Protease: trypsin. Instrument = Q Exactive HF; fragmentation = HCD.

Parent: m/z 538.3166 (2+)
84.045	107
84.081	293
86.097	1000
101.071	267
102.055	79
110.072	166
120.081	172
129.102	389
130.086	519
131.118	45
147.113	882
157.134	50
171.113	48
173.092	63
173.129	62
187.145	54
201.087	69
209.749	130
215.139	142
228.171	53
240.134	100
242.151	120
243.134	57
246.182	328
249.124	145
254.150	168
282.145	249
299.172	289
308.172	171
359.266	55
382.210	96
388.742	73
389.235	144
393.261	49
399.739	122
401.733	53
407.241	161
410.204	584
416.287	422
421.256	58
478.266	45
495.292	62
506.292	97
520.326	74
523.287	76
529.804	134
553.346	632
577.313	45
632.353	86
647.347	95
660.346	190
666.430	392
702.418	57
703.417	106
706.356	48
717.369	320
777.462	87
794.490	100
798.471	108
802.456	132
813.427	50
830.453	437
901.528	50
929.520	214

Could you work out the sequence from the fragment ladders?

The precursor at m/z 538.3166 with charge 2+ has a neutral mass of 1074.619 Da.

In the y series, reading runs from the C-terminus and begins at water plus a proton (19.018):
y1 147.113: +128.095 = K
y2 246.182: +99.069 = V
y3 359.266: +113.084 = L/I
y4 416.287: +57.021 = G
y5 553.346: +137.059 = H
y6 666.430: +113.084 = L/I
y7 794.490: +128.060 = Q
How far from the last y ion to MH+? 281.14 = a gap (residues unknown)

Stepping through the b ions from the N-terminus, beginning from a proton (1.007):
b(n) 282.145: +281.138 = a gap (residues unknown)
b(n) 410.204: +128.059 = Q
b(n) 523.287: +113.083 = L/I
b(n) 660.346: +137.059 = H
b(n) 717.369: +57.023 = G
b(n) 830.453: +113.084 = L/I
b(n) 929.520: +99.067 = V
Mass difference, last b ion to MH+ minus H2O: 128.10 = K

Combined: [gap 281.138]QLHGLVK. These steps give only the mass of each gap. Leu and Ile weigh the same, so both are written L.

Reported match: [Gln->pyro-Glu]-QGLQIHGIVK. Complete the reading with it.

Gap 281.138 -> [Gln->pyro-Glu]-QGL (281.138)
Whole peptide: calculated 1074.619 Da, measured 1074.619.

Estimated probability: 0.99
Labelled peaks: 86.097: immonium L/I, 147.113: y1, 553.346: y5, 410.204: b4, 130.086: y1-NH3, 830.453: b8, 416.287: y4, 666.430: y6, 129.102: y1-H2O, 246.182: y2, 717.369: b7, 84.081: immonium K-NH3, 299.172: internal GLQ, 101.071: immonium Q, 282.145: b3, 929.520: b9, 660.346: b6, 308.172: internal IHG, 254.150: a3, 110.072: immonium H, 407.241: internal HGIV, 389.235: y7-NH3++, 529.804: prec-NH3++, 802.456: a8, 242.151: internal LQ, 84.045: a1, 794.490: y7, 382.210: a4, 777.462: y7-NH3, 632.353: a6, 523.287: b5, 495.292: a5, 421.256: internal IHGI, 359.266: y3, 228.171: y2-H2O, 901.528: a9, 813.427: b8-NH3, 171.113: internal GL